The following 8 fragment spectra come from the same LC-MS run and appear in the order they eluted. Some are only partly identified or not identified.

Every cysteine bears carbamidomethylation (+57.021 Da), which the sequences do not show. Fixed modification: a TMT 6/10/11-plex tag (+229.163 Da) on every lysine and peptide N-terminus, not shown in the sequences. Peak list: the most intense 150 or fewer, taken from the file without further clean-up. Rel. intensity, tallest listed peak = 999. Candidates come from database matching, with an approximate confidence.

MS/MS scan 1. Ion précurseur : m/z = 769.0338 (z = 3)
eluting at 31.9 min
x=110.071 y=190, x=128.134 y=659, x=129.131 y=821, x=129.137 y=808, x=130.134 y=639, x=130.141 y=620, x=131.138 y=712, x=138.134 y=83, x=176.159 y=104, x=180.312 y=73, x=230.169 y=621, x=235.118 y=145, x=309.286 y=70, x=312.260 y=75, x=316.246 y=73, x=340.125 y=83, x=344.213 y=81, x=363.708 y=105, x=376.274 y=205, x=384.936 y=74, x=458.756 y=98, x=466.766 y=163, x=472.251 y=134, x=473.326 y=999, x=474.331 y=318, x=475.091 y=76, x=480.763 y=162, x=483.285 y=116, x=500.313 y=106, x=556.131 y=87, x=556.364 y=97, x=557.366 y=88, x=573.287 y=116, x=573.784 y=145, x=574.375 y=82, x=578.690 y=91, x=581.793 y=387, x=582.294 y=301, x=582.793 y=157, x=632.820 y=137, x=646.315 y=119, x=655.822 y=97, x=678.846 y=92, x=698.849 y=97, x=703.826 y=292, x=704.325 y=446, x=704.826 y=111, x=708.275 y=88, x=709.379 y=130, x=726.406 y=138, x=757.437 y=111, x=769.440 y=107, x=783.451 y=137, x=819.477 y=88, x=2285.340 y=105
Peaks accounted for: y_1 = 376.274, y_2 = 473.326, y_3 = 574.375, b_1 = 344.213, b_2 = 500.313, b_4 = 726.406, b_4 2+ = 363.708, b_6 2+ = 480.763, b_8 2+ = 581.793, b_9 2+ = 646.315, b_10 2+ = 703.826, y_3-H2O = 556.364, b_2-NH3 = 483.285, b_4-NH3 = 709.379, b_6-NH3 2+ = 472.251, internal PH = 235.118, internal HSD = 340.125, H immonium = 110.071, intact tag = 230.169, reporter = 128.134, reporter = 129.131, reporter = 129.137, reporter = 130.134, reporter = 130.141, reporter = 131.138, y_2 isotope = 474.331, b_8 2+ isotope = 582.294, b_8 2+ 2nd isotope = 582.793, b_10 2+ isotope = 704.325, b_10 2+ 2nd isotope = 704.826
Peptide matches:
1) NRPEPHSDEN(deam)GS(ph)TTPK 90%
PTMs: deamidation on N10 and phosphorylation on S12
Calculated mass: 2304.0789 Da
Backbone bonds with an ion: 10 of 15
Protein match: CCAAT/enhancer-binding protein zeta (CEBPZ, Q03701)

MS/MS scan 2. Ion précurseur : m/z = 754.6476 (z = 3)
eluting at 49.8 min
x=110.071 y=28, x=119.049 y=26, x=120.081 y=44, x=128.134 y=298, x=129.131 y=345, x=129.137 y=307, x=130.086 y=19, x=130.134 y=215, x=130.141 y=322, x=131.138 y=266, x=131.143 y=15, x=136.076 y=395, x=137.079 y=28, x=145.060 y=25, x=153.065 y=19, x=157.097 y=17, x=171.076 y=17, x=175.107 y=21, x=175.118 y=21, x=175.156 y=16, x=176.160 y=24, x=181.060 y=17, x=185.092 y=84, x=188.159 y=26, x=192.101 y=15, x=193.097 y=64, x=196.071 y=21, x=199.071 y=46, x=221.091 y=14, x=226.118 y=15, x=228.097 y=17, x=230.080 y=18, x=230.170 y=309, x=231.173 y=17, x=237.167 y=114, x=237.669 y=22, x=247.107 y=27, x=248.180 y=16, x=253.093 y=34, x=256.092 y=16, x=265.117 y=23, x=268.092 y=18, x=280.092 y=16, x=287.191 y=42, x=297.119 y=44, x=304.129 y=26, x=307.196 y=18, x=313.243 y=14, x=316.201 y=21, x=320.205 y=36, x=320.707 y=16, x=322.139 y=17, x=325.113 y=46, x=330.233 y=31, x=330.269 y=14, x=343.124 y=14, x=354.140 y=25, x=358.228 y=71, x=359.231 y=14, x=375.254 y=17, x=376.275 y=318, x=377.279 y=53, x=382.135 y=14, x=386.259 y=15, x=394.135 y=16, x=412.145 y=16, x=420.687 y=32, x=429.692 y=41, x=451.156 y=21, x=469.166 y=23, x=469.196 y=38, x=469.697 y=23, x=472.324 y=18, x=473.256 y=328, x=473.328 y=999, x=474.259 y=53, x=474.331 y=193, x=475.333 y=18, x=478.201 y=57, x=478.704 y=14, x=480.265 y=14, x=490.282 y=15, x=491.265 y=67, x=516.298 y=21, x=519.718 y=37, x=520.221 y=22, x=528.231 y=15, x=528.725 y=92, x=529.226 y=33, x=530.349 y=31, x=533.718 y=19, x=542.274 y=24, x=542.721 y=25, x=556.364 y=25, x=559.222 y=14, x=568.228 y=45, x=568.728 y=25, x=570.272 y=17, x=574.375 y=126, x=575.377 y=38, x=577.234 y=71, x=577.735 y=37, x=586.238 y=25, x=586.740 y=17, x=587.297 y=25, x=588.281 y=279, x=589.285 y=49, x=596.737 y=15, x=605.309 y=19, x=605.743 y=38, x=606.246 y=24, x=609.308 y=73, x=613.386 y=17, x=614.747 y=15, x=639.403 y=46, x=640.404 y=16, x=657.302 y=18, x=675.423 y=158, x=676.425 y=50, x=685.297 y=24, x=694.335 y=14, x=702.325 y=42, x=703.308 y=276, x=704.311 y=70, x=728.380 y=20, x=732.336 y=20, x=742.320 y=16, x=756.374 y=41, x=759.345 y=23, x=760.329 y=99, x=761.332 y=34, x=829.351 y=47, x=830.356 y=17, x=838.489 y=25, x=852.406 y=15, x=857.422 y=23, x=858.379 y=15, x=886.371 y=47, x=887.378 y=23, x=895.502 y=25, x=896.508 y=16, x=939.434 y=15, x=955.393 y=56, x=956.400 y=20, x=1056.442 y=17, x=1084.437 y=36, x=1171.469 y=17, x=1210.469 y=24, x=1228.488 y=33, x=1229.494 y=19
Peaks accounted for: y_1 = 376.275, y_2 = 473.328, y_2 2+ = 237.167, y_3 = 574.375, y_4 = 675.423, y_5 = 838.489, y_6 = 895.502, b_1 = 287.191, b_2 = 358.228, b_3 = 473.256, b_4 = 588.281, b_5 = 703.308, b_6 = 760.329, y_3-H2O = 556.364, b_4-H2O = 570.272, b_5-H2O = 685.297, b_6-H2O = 742.320, b_7-H2O = 829.351, b_8-H2O = 886.371, a_2 = 330.233, a_6 = 732.336, internal GS = 145.060, internal GY-CO = 193.097, internal GY = 221.091, internal YT-H2O = 247.107, internal YT = 265.117, internal GYT-H2O = 304.129, internal GYT = 322.139, Y immonium = 136.076, intact tag = 230.170, reporter = 128.134, reporter = 129.131, reporter = 129.137, reporter = 130.134, reporter = 130.141, reporter = 131.138, reporter = 131.143, Y immonium isotope = 137.079, intact tag isotope = 231.173, y_2 2+ isotope = 237.669, b_2 isotope = 359.231, y_1 isotope = 377.279, b_3 isotope = 474.259, y_2 isotope = 474.331, y_2 2nd isotope = 475.333, y_3 isotope = 575.377, b_4 isotope = 589.285, y_4 isotope = 676.425, b_5 isotope = 704.311, b_6 isotope = 761.332, b_7-H2O isotope = 830.356, b_8-H2O isotope = 887.378, y_6 isotope = 896.508
Peptide matches:
1) GADN(deam)DGSGS(ph)ES(ph)GYTTPK 90%
PTMs: deamidation on N4, phosphorylation on S9 and phosphorylation on S11
Calculated mass: 2260.9180 Da
Backbone bonds with an ion: 12 of 16
Protein match: FMR1-interacting protein NUFIP2 (NUFIP2, Q7Z417)

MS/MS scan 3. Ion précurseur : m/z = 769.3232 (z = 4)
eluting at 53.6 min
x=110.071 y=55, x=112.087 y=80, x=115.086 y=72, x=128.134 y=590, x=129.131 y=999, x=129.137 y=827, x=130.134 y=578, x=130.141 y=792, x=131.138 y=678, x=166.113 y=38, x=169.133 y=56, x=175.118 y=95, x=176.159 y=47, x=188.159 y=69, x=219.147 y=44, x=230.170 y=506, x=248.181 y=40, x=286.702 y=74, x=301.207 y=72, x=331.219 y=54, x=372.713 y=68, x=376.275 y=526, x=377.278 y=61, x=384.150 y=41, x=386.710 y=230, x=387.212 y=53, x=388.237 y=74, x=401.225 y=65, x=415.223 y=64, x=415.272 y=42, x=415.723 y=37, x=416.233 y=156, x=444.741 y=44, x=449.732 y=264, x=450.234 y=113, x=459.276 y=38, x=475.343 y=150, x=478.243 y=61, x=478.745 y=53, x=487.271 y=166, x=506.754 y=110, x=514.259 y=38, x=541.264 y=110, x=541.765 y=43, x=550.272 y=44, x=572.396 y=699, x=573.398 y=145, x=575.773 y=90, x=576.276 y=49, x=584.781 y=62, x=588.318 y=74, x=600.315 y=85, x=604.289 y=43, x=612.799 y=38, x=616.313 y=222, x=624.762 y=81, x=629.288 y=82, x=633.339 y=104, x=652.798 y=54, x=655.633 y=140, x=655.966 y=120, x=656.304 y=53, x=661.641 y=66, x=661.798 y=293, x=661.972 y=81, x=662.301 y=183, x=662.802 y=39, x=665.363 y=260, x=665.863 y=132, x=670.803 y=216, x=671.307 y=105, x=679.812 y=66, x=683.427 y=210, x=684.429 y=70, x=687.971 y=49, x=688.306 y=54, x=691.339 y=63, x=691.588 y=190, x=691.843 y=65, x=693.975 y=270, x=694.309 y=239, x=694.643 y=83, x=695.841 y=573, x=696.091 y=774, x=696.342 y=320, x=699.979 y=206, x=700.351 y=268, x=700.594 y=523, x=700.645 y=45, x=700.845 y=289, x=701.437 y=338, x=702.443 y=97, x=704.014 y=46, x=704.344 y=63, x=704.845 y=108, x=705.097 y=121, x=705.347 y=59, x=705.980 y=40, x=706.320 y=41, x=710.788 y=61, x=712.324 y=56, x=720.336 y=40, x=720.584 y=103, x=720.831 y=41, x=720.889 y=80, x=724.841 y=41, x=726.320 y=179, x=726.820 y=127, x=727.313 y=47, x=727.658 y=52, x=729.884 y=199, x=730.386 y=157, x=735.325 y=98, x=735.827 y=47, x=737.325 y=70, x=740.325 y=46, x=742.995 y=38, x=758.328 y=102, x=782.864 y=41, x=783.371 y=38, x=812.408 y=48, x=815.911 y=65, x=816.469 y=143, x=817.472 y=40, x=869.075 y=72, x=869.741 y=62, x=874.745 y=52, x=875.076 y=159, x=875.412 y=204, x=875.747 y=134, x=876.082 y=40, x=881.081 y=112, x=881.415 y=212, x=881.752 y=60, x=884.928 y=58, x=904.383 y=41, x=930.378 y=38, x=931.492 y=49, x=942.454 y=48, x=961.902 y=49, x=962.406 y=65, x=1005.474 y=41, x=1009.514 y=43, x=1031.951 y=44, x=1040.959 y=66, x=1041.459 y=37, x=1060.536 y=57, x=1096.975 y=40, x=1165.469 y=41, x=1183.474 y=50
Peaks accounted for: y_1 = 376.275, y_2 = 475.343, y_3 = 572.396, y_3 2+ = 286.702, y_4 = 701.437, y_5 = 816.469, y_6 = 931.492, y_7 = 1060.536, y_9 2+ = 665.363, y_10 2+ = 729.884, y_12 2+ = 815.911, b_2 = 416.233, b_3 = 487.271, b_4 = 616.313, b_5 2+ = 386.710, b_6 2+ = 415.223, y_4-H2O = 683.427, b_6-NH3 = 812.408, b_7-H3PO4 2+ = 449.732, b_8-H3PO4 2+ = 478.243, b_9-H3PO4 2+ = 506.754, a_2 = 388.237, a_3 = 459.276, a_4 = 588.318, internal DELR = 514.259, R-NH3 immonium = 112.087, intact tag = 230.170, reporter = 128.134, reporter = 129.131, reporter = 129.137, reporter = 130.134, reporter = 130.141, reporter = 131.138, y_1 isotope = 377.278, b_5 2+ isotope = 387.212, b_6 2+ isotope = 415.723, b_7-H3PO4 2+ isotope = 450.234, b_8-H3PO4 2+ isotope = 478.745, y_3 isotope = 573.398, y_9 2+ isotope = 665.863, y_4-H2O isotope = 684.429, y_4 isotope = 702.443, y_10 2+ isotope = 730.386, y_5 isotope = 817.472
Peptide matches:
1) GEAERGS(ph)GGS(ph)S(ph)GDELREDDEPVK 98%
PTMs: phosphorylation on S7, phosphorylation on S10 and phosphorylation on S11
Calculated mass: 3073.2722 Da
Backbone bonds with an ion: 15 of 22
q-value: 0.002
Protein match: Hepatoma-derived growth factor-related protein 2 (HDGFL2, Q7Z4V5)

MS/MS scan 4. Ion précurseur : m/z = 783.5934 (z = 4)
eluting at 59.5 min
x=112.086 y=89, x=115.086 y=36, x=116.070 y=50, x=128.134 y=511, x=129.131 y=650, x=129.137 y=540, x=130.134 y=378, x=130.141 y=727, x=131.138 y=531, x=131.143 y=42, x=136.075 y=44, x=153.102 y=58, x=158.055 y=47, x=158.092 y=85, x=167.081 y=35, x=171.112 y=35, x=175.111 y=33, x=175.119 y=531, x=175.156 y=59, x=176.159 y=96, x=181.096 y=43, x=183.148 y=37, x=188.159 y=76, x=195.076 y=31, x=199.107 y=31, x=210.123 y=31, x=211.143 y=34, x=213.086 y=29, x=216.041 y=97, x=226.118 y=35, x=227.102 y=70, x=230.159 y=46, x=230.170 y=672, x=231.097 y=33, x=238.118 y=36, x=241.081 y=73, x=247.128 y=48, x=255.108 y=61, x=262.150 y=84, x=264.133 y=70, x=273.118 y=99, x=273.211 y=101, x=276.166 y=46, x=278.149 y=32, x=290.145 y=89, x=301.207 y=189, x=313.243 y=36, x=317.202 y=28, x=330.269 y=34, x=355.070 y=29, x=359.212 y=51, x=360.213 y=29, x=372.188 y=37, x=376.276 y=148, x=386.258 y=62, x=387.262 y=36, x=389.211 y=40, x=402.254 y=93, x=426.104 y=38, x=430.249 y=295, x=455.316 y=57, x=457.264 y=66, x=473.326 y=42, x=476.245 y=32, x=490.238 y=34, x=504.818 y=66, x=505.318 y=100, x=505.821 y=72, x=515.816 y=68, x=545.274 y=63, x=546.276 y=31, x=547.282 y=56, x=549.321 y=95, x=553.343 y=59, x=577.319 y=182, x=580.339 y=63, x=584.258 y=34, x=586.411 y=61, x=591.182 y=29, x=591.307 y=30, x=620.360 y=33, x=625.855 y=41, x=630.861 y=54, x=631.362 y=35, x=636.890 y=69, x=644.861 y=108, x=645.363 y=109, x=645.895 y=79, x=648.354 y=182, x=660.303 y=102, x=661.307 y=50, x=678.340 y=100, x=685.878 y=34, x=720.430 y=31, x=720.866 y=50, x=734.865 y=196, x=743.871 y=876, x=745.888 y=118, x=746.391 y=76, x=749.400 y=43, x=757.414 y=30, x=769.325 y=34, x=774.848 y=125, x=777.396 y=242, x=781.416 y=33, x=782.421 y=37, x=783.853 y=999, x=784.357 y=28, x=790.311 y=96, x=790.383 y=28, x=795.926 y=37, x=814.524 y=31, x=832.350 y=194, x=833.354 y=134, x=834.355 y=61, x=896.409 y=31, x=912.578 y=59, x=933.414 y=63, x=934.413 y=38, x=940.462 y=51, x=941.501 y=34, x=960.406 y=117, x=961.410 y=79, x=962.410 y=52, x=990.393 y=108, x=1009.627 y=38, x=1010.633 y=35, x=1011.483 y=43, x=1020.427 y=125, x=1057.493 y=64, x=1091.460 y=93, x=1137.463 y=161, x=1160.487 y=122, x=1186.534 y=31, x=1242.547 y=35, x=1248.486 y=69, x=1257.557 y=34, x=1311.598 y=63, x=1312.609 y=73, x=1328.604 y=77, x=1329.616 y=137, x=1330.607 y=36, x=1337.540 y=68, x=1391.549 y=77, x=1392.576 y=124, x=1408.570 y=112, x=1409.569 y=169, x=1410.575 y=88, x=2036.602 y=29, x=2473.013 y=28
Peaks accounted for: no assignments
Peptide matches: unknown

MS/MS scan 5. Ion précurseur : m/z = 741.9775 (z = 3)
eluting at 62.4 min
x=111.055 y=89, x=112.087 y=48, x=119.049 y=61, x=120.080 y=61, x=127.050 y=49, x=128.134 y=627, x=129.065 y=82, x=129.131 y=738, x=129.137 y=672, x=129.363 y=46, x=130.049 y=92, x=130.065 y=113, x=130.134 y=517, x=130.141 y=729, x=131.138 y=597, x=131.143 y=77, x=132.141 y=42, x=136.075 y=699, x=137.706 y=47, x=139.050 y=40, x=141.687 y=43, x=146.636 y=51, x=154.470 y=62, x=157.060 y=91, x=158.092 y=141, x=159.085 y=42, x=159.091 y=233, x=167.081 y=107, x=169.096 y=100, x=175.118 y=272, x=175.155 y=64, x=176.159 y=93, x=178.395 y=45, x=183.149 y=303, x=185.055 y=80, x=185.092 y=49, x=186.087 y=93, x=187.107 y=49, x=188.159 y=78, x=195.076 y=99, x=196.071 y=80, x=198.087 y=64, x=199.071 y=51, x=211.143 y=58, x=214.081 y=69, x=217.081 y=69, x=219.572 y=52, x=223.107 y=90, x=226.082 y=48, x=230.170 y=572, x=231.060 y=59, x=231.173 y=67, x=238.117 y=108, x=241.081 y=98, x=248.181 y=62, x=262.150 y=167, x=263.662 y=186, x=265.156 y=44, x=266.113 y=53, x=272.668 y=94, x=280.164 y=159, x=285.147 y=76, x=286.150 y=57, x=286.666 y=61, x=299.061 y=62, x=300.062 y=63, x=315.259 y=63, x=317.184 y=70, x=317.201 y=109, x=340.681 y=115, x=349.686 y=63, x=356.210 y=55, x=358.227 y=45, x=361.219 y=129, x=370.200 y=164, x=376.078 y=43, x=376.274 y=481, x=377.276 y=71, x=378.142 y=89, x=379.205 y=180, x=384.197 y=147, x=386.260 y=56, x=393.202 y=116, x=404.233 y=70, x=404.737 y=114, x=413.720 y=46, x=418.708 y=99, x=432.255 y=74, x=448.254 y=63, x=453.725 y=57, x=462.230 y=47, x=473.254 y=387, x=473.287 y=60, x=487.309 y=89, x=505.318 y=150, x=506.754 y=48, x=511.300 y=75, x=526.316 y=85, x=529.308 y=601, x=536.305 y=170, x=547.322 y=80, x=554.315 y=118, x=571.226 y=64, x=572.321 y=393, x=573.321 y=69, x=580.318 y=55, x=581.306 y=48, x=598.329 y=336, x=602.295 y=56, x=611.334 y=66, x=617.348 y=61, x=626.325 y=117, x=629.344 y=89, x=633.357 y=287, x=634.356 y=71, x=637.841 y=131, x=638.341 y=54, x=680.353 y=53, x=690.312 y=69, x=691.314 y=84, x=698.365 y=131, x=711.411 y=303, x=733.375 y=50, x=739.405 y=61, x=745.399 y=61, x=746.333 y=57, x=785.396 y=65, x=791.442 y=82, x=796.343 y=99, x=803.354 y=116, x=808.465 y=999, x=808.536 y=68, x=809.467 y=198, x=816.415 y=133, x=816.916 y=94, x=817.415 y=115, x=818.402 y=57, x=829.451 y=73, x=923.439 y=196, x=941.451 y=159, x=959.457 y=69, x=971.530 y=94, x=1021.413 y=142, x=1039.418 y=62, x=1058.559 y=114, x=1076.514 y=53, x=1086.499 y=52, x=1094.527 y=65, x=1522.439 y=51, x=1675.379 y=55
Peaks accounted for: y_1 = 175.118, y_2 = 262.150, y_3 = 361.219, y_4 = 432.255, y_5 = 529.308, y_5 2+ = 265.156, y_8 2+ = 453.725, b_1 = 317.201, b_2 = 404.233, b_3 = 571.226, y_1-NH3 = 158.092, y_5-H2O = 511.300, y_6-H3PO4 = 598.329, y_7-H3PO4 = 711.411, y_7-H3PO4 2+ = 356.210, y_8-H3PO4 = 808.465, y_8-H3PO4 2+ = 404.737, y_9-H3PO4 = 971.530, y_10-H3PO4 = 1058.559, b_3-H3PO4 = 473.254, b_4-H3PO4 = 572.321, b_5-H3PO4 = 629.344, b_6-H3PO4 = 796.343, internal PIS(ph) = 378.142, R-NH3 immonium = 112.087, Y immonium = 136.075, intact tag = 230.170, reporter = 128.134, reporter = 129.131, reporter = 129.137, reporter = 130.134, reporter = 130.141, reporter = 131.138, reporter = 131.143, reporter isotope = 132.141, intact tag isotope = 231.173, b_4-H3PO4 isotope = 573.321, y_8-H3PO4 isotope = 809.467
Peptide matches:
1) SSS(ph)VGS(ph)SSSYPIS(ph)PAVSR 55%
2) SSS(ph)VGSS(ph)SSYPIS(ph)PAVSR 20%
3) SSS(ph)VGSSS(ph)SYPIS(ph)PAVSR 20%
Protein match: Plectin (PLEC, Q15149)

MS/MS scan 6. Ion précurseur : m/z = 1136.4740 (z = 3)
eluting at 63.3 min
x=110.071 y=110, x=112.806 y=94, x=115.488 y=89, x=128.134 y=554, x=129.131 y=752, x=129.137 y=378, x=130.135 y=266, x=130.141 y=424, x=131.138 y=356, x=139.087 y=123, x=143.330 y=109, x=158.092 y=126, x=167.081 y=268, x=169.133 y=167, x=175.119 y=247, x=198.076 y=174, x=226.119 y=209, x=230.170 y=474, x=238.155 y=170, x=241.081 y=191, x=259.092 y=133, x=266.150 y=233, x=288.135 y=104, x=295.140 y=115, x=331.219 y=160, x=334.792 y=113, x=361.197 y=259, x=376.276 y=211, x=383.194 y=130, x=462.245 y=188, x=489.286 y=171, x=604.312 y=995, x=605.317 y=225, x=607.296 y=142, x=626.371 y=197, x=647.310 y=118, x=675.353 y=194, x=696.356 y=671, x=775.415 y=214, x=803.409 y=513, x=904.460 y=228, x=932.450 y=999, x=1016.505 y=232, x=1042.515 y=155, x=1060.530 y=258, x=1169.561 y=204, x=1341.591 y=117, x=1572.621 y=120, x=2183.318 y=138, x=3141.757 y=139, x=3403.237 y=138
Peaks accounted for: y_1 = 175.119, y_2 = 361.197, y_3 = 462.245, y_5 = 696.356, b_1 = 331.219, b_3 = 489.286, b_4 = 604.312, b_5 = 675.353, b_6 = 803.409, b_7 = 932.450, y_1-NH3 = 158.092, y_6-H3PO4 2+ = 383.194, y_9-H3PO4 = 1060.530, b_10-H3PO4 = 1169.561, a_6 = 775.415, a_7 = 904.460, internal PQ = 226.119, internal TW = 288.135, H immonium = 110.071, intact tag = 230.170, reporter = 128.134, reporter = 129.131, reporter = 129.137, reporter = 130.135, reporter = 130.141, reporter = 131.138, b_4 isotope = 605.317
Peptide matches:
1) TSADAQEPAS(ph)PVVS(ph)PQQS(ph)PPTS(ph)PHTWR 95%
PTMs: phosphorylation on S10, phosphorylation on S14, phosphorylation on S18 and phosphorylation on S22
Calculated mass: 3406.3914 Da
Backbone bonds with an ion: 10 of 26
Protein match: RalBP1-associated Eps domain-containing protein 1 (REPS1, Q96D71)

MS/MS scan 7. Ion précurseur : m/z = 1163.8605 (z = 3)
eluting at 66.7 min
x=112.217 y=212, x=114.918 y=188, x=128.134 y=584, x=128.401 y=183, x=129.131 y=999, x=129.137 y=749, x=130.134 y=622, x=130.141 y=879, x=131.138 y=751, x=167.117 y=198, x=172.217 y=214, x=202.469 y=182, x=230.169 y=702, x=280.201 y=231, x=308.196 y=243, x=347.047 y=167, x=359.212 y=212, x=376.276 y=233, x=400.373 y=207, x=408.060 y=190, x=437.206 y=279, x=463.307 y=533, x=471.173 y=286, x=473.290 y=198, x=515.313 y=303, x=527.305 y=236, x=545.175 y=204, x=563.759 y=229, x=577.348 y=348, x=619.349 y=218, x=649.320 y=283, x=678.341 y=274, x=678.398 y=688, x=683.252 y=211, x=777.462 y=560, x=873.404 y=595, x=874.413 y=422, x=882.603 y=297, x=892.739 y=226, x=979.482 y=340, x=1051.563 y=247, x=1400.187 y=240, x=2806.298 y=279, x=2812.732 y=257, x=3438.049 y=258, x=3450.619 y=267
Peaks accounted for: y_1 = 376.276, y_2 = 463.307, y_3 = 577.348, y_4 = 678.398, y_5 = 777.462, b_1 = 359.212, b_2 = 515.313, b_5-H3PO4 = 873.404, b_5-H3PO4 2+ = 437.206, internal PLP = 308.196, internal PEDE = 471.173, internal PPLPED = 649.320, intact tag = 230.169, reporter = 128.134, reporter = 129.131, reporter = 129.137, reporter = 130.134, reporter = 130.141, reporter = 131.138, b_5-H3PO4 isotope = 874.413
Peptide matches:
1) ERECS(ph)PSS(ph)PLPPLPEDEEGSEVTNSK as its M+1 isotope 60%
2) ERECS(ph)PSSPLPPLPEDEEGS(ph)EVTNSK as its M+1 isotope 20%
3) ERECS(ph)PS(ph)SPLPPLPEDEEGSEVTNSK as its M+1 isotope 10%
Protein match: Protein lin-37 homolog (LIN37, Q96GY3)

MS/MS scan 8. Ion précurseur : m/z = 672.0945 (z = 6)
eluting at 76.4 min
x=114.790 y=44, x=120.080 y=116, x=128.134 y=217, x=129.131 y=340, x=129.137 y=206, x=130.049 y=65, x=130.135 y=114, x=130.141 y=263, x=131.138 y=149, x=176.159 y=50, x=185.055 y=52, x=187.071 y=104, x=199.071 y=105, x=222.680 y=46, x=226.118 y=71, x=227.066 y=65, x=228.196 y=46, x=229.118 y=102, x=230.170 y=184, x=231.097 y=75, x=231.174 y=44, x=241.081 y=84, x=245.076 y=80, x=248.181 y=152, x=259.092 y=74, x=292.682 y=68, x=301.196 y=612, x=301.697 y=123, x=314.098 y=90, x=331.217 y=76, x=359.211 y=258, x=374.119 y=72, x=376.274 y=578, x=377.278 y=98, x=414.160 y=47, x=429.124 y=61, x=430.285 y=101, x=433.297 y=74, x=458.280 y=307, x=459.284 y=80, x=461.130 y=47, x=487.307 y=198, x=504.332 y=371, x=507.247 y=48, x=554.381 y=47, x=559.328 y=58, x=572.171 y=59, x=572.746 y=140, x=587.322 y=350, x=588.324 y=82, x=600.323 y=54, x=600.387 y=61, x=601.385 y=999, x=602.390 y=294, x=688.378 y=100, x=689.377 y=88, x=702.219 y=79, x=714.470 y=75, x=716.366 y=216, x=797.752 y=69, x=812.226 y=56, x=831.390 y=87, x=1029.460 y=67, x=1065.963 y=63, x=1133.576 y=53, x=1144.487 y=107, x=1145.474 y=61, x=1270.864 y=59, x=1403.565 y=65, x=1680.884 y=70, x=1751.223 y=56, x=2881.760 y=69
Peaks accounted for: y_1 = 376.274, y_2 = 504.332, y_3 = 601.385, y_3 2+ = 301.196, y_4 = 714.470, b_1 = 359.211, b_2 = 458.280, b_3 = 587.322, b_4 = 716.366, b_5 = 831.390, y_2-NH3 = 487.307, y_3-NH3 2+ = 292.682, b_7-H3PO4 = 1029.460, b_8-H3PO4 = 1144.487, a_1 = 331.217, a_2 = 430.285, a_3 = 559.328, internal GE = 187.071, internal PQ = 226.118, internal ED-H2O = 227.066, internal VE = 229.118, internal EE-CO = 231.097, internal EE-H2O = 241.081, internal ED = 245.076, internal EE = 259.092, internal EED = 374.119, intact tag = 230.170, reporter = 128.134, reporter = 129.131, reporter = 129.137, reporter = 130.135, reporter = 130.141, reporter = 131.138, intact tag isotope = 231.174, y_3 2+ isotope = 301.697, y_1 isotope = 377.278, b_2 isotope = 459.284, b_3 isotope = 588.324, y_3 isotope = 602.390
Peptide matches:
1) EVEEDS(ph)EDEEM(ox)S(ph)EDEEDDS(ph)SGEEVVIPQK 30%
2) EVEEDS(ph)EDEEM(ox)S(ph)EDEEDDSS(ph)GEEVVIPQK 30%
3) EVEEDS(ph)EDEEM(ox)SEDEEDDS(ph)S(ph)GEEVVIPQK 25%
Protein match: Nucleolin (NCL, P19338)

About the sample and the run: Source organism: Homo sapiens. Experimental condition: material: biliary tract cancer cells; strain: KKU-100; time: 30 min; extract: Fe(III)-IMAC phosphopeptide enrichment. The proteins had been digested by trypsin. Spectra were acquired on Q Exactive.